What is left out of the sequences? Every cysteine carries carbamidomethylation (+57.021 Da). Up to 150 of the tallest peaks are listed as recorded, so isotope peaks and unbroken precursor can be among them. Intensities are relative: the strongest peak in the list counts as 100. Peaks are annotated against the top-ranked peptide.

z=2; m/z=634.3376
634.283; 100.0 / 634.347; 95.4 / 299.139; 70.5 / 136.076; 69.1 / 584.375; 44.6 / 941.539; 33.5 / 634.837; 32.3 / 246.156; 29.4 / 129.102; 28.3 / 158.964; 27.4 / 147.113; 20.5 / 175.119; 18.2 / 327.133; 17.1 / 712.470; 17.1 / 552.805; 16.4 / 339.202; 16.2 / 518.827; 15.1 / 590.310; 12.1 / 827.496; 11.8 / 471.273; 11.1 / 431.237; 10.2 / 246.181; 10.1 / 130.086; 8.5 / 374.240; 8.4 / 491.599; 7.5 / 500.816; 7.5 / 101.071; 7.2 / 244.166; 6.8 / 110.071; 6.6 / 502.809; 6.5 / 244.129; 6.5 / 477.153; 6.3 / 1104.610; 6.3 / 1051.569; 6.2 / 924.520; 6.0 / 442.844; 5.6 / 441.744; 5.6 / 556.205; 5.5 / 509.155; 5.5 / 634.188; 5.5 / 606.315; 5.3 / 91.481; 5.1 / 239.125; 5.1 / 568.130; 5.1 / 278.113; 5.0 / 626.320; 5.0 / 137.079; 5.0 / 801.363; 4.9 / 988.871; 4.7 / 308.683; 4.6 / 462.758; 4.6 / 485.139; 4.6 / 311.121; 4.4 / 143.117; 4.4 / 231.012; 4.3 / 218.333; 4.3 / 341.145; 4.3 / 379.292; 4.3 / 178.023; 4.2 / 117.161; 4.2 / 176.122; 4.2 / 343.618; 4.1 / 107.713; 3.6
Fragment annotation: {"101.071": "imm. Q", "129.102": "y1-H2O+", "130.086": "y1-NH3+", "136.076": "imm. Y", "137.079": "imm. Y iso1", "147.113": "y1+", "244.129": "int. DK", "246.181": "y2+", "278.113": "int. YN", "299.139": "a2+", "327.133": "b2+", "339.202": "int. PIQ", "374.240": "y3+", "462.758": "y8-NH3++", "471.273": "y8++", "552.805": "y9++", "556.205": "b4+", "584.375": "y5+", "712.470": "y6+", "827.496": "y7+", "924.520": "y8-NH3+", "941.539": "y8+", "1104.610": "y9+"}
Ranking: {"YYNDKPIQVK": "firm, 99%"}
PTMs: none | Elemental formula: C59H90N14O17 | Theoretical neutral mass: 1266.6608 Da | Matched intensity: 46% | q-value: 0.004 | Protein's organism: Candidatus Nitrosocaldus | Observed mass: 1266.661 Da | Order not fixed by the main ion series: P6-I7

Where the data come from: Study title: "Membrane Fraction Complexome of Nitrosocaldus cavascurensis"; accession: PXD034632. The sample comes from Candidatus Nitrosocaldus cavascurensis. Sample conditions: material: cell membrane fraction; medium: freshwater medium with 1 mM ammonium chloride and 1 mM pyruvate; setting: bioreactor batch culture at 68 °C, pH 7.0; extract: n-dodecyl-beta-D-maltoside solubilized membrane proteins, blue-native PAGE gel bands. Protein cleavage by trypsin. Acquired on Q Exactive HF. Charge deconvolution was applied to those fragments whose charge was readable.